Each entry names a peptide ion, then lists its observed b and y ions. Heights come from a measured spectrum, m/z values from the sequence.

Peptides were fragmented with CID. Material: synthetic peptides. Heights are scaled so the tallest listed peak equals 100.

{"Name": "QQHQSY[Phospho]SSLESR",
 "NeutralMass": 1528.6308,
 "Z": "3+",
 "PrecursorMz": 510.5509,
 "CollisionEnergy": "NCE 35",
 "msms": [[175.1190, 2.0, "y1"], [252.6425, 4.0, "y4++"], [261.6246, 1.0, "b4++"], [262.1510, 16.0, "y2"], [296.1585, 5.0, "y5++"], [305.1406, 1.0, "b5++"], [339.6745, 3.0, "y6++"], [391.1936, 34.0, "y3"], [394.1833, 2.0, "b3"], [426.6555, 10.0, "b6++"], [461.1893, 15.0, "y7++"], [470.1714, 9.0, "b7++"], [504.2776, 100.0, "y4"], [568.7346, 4.0, "y9++"], [570.2295, 10.0, "b9++"], [591.3097, 16.0, "y5"], [609.2739, 2.0, "b5"], [634.7508, 6.0, "b10++"], [637.2641, 4.0, "y10++"], [678.3417, 22.0, "y6"], [701.2933, 1.0, "y11++"], [921.3713, 3.0, "y7"], [1008.4034, 1.0, "y8"]]}

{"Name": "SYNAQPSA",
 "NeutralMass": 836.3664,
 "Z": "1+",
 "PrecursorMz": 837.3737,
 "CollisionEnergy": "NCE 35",
 "msms": [[251.1026, 2.0, "b2"], [274.1397, 3.0, "y3"], [365.1456, 8.0, "b3"], [402.1983, 6.0, "y4"], [436.1827, 35.0, "b4"], [473.2354, 1.0, "y5"], [564.2413, 100.0, "b5"], [587.2784, 2.0, "y6"], [661.2940, 4.0, "b6"], [748.3260, 6.0, "b7"]]}

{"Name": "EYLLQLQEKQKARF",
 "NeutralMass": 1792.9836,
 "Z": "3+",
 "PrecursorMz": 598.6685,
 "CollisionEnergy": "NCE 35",
 "msms": [[293.1132, 6.0, "b2"], [322.1874, 1.0, "y2"], [389.2401, 30.0, "y6++"], [393.2245, 6.0, "y3"], [406.1973, 4.0, "b3"], [453.7614, 8.0, "y7++"], [517.7907, 12.0, "y8++"], [519.2813, 3.0, "b4"], [521.3195, 7.0, "y4"], [574.3328, 71.0, "y9++"], [637.3430, 2.0, "b10++"], [638.3621, 87.0, "y10++"], [649.3780, 4.0, "y5"], [694.9041, 100.0, "y11++"], [751.4461, 71.0, "y12++"], [760.4240, 2.0, "b6"], [777.4730, 2.0, "y6"], [814.9596, 1.0, "b13++"], [832.9778, 3.0, "y13++"], [888.4825, 2.0, "b7"], [906.5156, 1.0, "y7"], [1017.5251, 2.0, "b8"]]}

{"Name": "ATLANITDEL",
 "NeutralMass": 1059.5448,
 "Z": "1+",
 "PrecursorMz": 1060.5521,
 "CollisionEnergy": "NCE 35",
 "msms": [[471.2562, 6.0, "b5"], [477.2191, 5.0, "y4"], [584.3402, 36.0, "b6"], [590.3032, 7.0, "y5"], [685.3879, 16.0, "b7"], [704.3461, 17.0, "y6"], [775.3832, 11.0, "y7"], [800.4149, 43.0, "b8"], [888.4673, 17.0, "y8"], [929.4575, 100.0, "b9"], [989.5150, 18.0, "y9"]]}

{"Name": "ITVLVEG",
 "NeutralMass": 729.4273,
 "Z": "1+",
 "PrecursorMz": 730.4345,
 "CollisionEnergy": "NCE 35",
 "msms": [[304.1503, 2.0, "y3"], [314.2074, 14.0, "b3"], [417.2344, 6.0, "y4"], [427.2915, 34.0, "b4"], [516.3028, 8.0, "y5"], [526.3599, 100.0, "b5"], [655.4025, 86.0, "b6"]]}

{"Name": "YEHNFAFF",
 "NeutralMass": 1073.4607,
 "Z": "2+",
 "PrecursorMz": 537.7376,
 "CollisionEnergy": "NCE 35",
 "msms": [[166.0863, 38.0, "y1"], [293.1132, 14.0, "b2"], [313.1547, 55.0, "y2"], [381.6639, 6.0, "b6++"], [384.1918, 3.0, "y3"], [391.6847, 5.0, "y6++"], [430.1721, 3.0, "b3"], [455.1981, 57.0, "b7++"], [456.2060, 12.0, "y7++"], [531.2602, 2.0, "y4"], [645.3031, 4.0, "y5"], [691.2834, 5.0, "b5"], [762.3206, 65.0, "b6"], [782.3621, 12.0, "y6"], [909.3890, 100.0, "b7"], [911.4046, 3.0, "y7"]]}

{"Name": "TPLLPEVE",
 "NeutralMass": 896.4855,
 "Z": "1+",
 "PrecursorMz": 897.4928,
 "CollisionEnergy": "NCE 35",
 "msms": [[312.1918, 6.0, "b3"], [425.2758, 18.0, "b4"], [473.2242, 100.0, "y4"], [522.3286, 2.0, "b5"], [586.3083, 14.0, "y5"], [651.3712, 9.0, "b6"], [699.3923, 3.0, "y6"], [750.4396, 45.0, "b7"], [796.4451, 2.0, "y7"]]}